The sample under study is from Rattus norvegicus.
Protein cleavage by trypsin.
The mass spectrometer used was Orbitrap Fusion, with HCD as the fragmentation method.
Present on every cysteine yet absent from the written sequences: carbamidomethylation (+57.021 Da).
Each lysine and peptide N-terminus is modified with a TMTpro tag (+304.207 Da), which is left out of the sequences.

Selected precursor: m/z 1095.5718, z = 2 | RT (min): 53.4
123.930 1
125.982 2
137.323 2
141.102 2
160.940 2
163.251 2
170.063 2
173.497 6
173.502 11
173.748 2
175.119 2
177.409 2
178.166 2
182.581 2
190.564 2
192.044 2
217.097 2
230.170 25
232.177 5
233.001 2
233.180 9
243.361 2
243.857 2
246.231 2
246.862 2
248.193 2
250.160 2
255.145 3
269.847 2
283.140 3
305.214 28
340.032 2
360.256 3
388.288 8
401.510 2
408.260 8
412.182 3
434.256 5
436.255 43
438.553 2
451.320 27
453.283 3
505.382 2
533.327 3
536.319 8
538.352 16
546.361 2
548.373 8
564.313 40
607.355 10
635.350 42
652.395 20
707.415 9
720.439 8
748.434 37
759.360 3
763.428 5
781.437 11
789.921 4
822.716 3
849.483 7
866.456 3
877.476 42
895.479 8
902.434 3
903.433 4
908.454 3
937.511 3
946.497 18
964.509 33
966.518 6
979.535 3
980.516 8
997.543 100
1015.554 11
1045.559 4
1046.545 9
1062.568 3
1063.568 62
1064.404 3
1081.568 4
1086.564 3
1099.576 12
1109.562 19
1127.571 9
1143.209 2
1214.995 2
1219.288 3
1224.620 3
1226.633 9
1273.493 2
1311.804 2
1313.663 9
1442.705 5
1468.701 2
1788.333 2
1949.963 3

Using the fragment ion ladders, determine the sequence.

Taking the precursor at m/z 1095.5718 with its charge of 2+, we get a neutral mass of 2189.129 Da.

y series, read from the C-terminus, beginning at water plus a proton (19.018):
y1 451.320: +432.302 = K(+304.21)
y2 538.352: +87.032 = S
y3 652.395: +114.043 = N
y4 781.437: +129.042 = E
y5 895.479: +114.042 = N
y6 966.518: +71.039 = A
y7 1063.568: +97.050 = P
y8 1226.633: +163.065 = Y
y9 1313.663: +87.030 = S
y10 1442.705: +129.042 = E
Difference between MH+ and the last y ion: 747.43 = an open gap

Stepping through the b ions from the N-terminus, beginning from a proton (1.007):
b1 436.255: +435.248 = M with the terminal +304.21
b2 564.313: +128.058 = Q
b3 635.350: +71.037 = A
b4 748.434: +113.084 = L/I
b5 877.476: +129.042 = E
b6 964.509: +87.033 = S
b7 1127.571: +163.062 = Y
b8 1224.620: +97.049 = P

The spectrum is assigned to MQALESYPANENSK, calculated mass 2189.128 Da. Telling L from I takes more than these masses.

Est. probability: 0.99
Peak assignments:
int PAN	283.140
tag ion	305.214
a1	408.260
int PANE	412.182
b1	436.255
y1	451.320
a2	536.319
y2	538.352
b2	564.313
a3	607.355
b3	635.350
y3	652.395
a4	720.439
b4	748.434
y4-H2O	763.428
y4	781.437
a5	849.483
b5	877.476
y5	895.479
b6-H2O	946.497
b6	964.509
y6	966.518
y7-H2O	1045.559
y7-NH3	1046.545
y7	1063.568
prec-H2O²⁺	1086.564
a7	1099.576
b7-H2O	1109.562
b7	1127.571
b8	1224.620
y8	1226.633
y9	1313.663
y10	1442.705